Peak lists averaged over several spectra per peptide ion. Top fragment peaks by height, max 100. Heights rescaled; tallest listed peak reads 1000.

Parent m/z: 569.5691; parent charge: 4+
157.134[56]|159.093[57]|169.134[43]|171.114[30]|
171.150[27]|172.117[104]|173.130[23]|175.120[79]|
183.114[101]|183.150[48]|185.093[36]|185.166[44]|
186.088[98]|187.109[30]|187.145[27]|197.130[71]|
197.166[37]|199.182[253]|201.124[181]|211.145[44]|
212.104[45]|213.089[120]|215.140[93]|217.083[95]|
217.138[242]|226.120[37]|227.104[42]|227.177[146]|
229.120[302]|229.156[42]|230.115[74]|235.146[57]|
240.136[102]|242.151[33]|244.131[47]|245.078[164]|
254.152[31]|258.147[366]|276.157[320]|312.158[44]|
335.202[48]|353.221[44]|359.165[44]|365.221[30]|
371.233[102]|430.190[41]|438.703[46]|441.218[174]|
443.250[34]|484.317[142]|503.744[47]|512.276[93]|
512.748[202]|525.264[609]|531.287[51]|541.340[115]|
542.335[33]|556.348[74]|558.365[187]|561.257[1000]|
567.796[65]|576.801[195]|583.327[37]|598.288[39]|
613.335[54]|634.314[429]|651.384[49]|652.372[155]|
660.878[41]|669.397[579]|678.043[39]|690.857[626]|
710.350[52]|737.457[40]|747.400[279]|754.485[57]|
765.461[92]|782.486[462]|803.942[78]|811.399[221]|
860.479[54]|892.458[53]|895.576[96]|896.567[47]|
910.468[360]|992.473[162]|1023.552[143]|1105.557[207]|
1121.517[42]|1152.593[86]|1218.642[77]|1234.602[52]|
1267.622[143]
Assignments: 276.157: y2, 710.350: y5, 811.399: y6, 910.468: y7, 1023.552: y8, 512.276: y8^2, 1152.593: y9, 576.801: y9^2, 1267.622: y10, 634.314: y10^2, 690.857: y11^2, 747.400: y12^2, 803.942: y13^2, 258.147: b2, 371.233: b3, 484.317: b4, 541.340: b5, 669.397: b6, 335.202: b6^2, 782.486: b7, 892.458: y7-H2O, 567.796: y9-H2O^2, 240.136: b2-H2O, 353.221: b3-H2O, 651.384: b6-H2O, 652.372: b6-NH3, 765.461: b7-NH3, 754.485: a7, 171.114: int LG, 173.130: int VT-CO, 183.114: int VT-H2O, 186.088: int GQ, 199.182: int LL-CO, 201.124: int VT, 217.083: int DE-CO, 227.177: int LL, 229.120: int LD, 242.151: int QL, 245.078: int DE, 443.250: int EIVT, 542.335: b5+i
Proposed sequence: KELLGQLLLDEIVTRYDEK [99%]
PTMs: none; Formula: C102H171N25O33; Calculated monoisotopic mass: 2274.2471 Da; Matched intensity: 58%; Protein match: Coenzyme A biosynthesis bifunctional protein CoaBC (coaBC, P0ABQ0); Order not shown by the fragments: K1-E2, R15-D17, E18-K19

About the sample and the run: The sample was obtained from Escherichia coli. Which fragmentation method? HCD.